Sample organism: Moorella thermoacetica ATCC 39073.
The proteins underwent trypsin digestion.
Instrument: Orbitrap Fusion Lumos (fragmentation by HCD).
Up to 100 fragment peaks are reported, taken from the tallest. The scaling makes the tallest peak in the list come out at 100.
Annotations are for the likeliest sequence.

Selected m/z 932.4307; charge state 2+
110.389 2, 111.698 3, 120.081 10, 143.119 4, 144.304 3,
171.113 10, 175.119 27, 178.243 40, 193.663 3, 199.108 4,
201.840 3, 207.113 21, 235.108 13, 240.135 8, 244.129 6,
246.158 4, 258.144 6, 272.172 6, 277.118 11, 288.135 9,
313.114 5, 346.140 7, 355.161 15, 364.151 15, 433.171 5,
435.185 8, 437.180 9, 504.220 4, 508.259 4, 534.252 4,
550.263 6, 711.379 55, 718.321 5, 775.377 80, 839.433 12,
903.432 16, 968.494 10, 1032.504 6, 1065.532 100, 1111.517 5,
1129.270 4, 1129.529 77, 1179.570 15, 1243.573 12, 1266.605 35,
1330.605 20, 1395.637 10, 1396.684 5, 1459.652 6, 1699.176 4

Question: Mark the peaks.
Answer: imm F at 120.081, a2+ at 143.119, b2+ at 171.113, y1+ at 175.119, b3-H2O+ at 240.135, b3+ at 258.144, internal SFE-H2O at 346.140, internal PEQ at 355.161, internal SFE at 364.151, internal ASFE at 435.185, y3+ at 437.180, b5+ at 534.252, y4+ at 550.263, y6-CH4SO+ at 711.379, y6+ at 775.377, y7-CH4SO+ at 839.433, y7+ at 903.432, y9-CH4SO+ at 1065.532, y9-H2O+ at 1111.517, y9+ at 1129.529, y10-CH4SO+ at 1179.570, y10+ at 1243.573, y11-CH4SO+ at 1266.605, y11+ at 1330.605, y12+ at 1459.652

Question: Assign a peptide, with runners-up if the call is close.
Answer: VASFESNPEQPQLM(+15.99)DR (confident, 99%)

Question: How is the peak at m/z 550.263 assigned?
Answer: The signal at m/z 550.263 is annotated y4+: the last 4 residues (LMDR), charge 1+.